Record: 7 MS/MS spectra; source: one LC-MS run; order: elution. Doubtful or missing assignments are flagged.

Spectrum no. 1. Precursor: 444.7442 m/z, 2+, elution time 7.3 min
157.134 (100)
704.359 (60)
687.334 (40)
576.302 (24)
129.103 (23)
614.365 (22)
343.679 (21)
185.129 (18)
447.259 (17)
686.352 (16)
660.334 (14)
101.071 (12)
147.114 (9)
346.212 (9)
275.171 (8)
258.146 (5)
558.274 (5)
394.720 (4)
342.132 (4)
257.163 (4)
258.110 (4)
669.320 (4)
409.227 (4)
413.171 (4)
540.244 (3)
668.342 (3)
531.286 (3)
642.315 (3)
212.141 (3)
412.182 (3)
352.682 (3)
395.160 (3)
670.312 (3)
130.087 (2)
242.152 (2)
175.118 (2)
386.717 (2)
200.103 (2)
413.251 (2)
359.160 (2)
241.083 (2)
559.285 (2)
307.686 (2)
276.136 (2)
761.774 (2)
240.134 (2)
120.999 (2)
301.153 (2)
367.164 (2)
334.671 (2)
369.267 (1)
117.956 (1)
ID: AIQETAQK (prob. 0.99)
Precursor error: +2.9 ppm
Bond coverage: 7 of 7
Protein: 4Fe-4S dicluster domain-containing protein (SAMN02745219_00971, A0A1M6DM77)
Protein positions: 7-14
Measured neutral mass: 887.474 Da
Assigned peaks:
mz,ion
101.071,imm(Q)
129.103,y1-H2O
130.087,y1-NH3
147.114,y1
157.134,a2
185.129,b2
200.103,internal AQ
242.152,internal IQ
257.163,y2-H2O
258.110,internal QE
258.146,y2-NH3
275.171,y2
301.153,internal TAQ
343.679,y6-H2O++
346.212,y3
352.682,y6++
359.160,internal QET
409.227,y7++
447.259,y4
576.302,y5
686.352,y6-H2O
687.334,y6-NH3
704.359,y6

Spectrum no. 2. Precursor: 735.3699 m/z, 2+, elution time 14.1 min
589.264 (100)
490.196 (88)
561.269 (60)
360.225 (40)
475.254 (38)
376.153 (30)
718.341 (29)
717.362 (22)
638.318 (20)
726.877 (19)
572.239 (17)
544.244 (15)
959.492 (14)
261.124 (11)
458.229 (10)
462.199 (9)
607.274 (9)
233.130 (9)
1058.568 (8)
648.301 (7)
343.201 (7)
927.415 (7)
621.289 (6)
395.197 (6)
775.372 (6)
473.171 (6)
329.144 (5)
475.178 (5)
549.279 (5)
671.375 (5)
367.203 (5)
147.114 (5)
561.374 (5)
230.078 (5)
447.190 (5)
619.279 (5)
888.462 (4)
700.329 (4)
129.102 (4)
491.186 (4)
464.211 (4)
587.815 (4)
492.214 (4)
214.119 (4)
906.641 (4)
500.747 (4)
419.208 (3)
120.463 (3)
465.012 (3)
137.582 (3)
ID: no reliable match
Measured neutral mass: 1468.725 Da

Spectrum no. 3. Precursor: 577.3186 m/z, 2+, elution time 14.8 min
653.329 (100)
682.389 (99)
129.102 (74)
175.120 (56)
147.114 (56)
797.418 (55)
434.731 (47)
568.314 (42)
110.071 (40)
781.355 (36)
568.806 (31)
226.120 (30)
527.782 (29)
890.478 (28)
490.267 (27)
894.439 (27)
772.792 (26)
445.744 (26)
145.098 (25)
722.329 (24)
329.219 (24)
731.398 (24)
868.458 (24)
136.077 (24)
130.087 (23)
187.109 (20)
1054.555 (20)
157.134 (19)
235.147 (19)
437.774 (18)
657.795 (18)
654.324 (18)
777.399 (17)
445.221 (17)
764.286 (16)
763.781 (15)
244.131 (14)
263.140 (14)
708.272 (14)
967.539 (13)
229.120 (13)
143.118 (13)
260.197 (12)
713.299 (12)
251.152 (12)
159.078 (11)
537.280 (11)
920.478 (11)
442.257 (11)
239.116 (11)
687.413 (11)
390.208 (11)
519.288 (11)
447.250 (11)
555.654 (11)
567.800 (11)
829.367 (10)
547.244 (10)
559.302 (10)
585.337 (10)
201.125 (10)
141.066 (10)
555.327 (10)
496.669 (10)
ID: ATLHNEDIIK (prob. 0.85)
Precursor error: +7.6 ppm
Bond coverage: 6 of 9
Protein: DNA ligase (ligA, A0A1M6IUE0)
Protein positions: 356-365
Measured neutral mass: 1152.623 Da
Assigned peaks:
mz,ion
110.071,imm(H)
129.102,y1-H2O
130.087,y1-NH3
145.098,a2
147.114,y1
260.197,y2
434.731,y7++
537.280,b5
568.314,precursor-H2O++
568.806,precursor-NH3++
731.398,y6
781.355,b7
868.458,y7
894.439,b8

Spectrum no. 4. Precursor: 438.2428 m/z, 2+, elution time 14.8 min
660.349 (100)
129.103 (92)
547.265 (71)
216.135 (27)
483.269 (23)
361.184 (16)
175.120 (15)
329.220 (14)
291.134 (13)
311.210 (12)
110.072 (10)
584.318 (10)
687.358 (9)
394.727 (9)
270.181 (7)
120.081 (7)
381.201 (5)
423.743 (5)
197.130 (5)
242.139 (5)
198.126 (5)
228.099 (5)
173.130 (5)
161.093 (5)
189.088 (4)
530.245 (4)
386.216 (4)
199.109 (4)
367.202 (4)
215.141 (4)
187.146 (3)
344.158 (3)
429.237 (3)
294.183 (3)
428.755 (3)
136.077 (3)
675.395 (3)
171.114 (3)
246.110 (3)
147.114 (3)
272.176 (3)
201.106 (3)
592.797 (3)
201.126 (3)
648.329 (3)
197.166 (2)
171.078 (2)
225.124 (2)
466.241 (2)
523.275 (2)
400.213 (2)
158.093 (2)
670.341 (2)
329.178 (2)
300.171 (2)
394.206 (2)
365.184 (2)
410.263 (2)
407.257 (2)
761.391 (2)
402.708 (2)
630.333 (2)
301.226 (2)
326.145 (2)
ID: SKLWGER (prob. 0.85)
Precursor error: +5.6 ppm
Bond coverage: 5 of 6
Protein: dTDP-4-dehydrorhamnose reductase (SAMN02745219_01295, A0A1M6EVD6)
Protein positions: 130-136
Measured neutral mass: 874.471 Da
Assigned peaks:
mz,ion
158.093,y1-NH3
175.120,y1
198.126,b2-H2O
199.109,b2-NH3
216.135,b2
272.176,internal LW-CO
300.171,internal LW
301.226,a3
311.210,b3-H2O
329.220,b3
344.158,y3-NH3
361.184,y3
386.216,y6-NH3++
394.727,y6++
429.237,precursor-H2O++
547.265,y4
660.349,y5

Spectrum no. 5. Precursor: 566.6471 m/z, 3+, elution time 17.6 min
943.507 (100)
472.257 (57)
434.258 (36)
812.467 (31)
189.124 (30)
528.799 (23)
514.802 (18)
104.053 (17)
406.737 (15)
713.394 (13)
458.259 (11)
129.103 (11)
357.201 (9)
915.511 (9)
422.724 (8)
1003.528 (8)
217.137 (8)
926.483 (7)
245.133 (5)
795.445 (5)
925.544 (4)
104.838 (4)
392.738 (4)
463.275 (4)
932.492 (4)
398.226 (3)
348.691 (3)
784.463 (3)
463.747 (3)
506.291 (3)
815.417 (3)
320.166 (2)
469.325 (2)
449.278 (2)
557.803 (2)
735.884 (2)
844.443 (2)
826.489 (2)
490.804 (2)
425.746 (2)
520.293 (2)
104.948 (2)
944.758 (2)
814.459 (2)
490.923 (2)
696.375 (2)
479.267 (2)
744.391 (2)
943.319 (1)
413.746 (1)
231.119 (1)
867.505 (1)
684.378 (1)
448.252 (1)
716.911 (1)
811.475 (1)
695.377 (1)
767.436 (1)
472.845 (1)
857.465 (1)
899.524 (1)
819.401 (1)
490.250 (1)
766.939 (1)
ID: no peptide assigned
Measured neutral mass: 1696.919 Da
Some peaks fit a peptide that may have been co-isolated: KAIREDVMIG [z=2] - y2 189.124, y3 320.166, b4 469.325, b6 713.394, b7 812.467, y7 819.401, y8 932.492, b8 943.507, y9 1003.528

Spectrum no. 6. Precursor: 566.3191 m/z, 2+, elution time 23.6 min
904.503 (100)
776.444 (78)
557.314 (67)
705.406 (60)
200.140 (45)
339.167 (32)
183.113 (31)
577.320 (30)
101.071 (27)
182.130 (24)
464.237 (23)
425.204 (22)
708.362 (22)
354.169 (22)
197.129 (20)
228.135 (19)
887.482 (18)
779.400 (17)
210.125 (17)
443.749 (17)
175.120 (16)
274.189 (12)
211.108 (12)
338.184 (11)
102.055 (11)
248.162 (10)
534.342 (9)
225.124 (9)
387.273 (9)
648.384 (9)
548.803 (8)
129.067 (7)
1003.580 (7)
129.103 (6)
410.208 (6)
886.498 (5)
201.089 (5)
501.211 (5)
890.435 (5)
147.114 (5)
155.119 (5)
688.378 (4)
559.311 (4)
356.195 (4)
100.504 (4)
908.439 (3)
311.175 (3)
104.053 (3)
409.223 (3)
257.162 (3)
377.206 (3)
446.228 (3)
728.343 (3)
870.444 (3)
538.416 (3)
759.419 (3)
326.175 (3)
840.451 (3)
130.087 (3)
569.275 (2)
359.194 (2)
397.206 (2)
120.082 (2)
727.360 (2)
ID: none found
Measured neutral mass: 1130.624 Da

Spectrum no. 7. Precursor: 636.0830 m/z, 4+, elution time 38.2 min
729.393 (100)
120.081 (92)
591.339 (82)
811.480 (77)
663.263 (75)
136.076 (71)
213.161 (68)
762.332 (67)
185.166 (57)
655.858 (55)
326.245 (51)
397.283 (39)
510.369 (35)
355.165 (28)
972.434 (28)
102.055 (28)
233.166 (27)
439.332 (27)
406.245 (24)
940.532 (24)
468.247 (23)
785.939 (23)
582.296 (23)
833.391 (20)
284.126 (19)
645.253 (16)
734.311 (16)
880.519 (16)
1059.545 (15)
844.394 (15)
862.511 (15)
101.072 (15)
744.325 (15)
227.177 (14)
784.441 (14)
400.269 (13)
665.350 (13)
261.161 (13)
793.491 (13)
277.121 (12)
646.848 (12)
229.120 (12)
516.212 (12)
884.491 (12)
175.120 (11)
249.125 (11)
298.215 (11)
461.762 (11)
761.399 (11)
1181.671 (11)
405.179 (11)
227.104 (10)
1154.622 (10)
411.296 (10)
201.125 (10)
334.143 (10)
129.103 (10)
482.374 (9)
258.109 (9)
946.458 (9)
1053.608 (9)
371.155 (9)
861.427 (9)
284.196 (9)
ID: none found
Measured neutral mass: 2540.303 Da

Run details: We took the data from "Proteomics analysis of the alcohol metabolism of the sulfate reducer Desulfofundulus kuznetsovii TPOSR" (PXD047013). Species sampled: Desulfofundulus sp. TPOSR. Experimental condition: strain: TPOSR (DSM 110707); genome: GCF_011393055.1; material: cells; treatment: lactate (20 mM) as electron donor; time: mid-exponential phase. Protein cleavage by trypsin. Acquisition details: instrument Orbitrap Exploris 480, fragmentation HCD.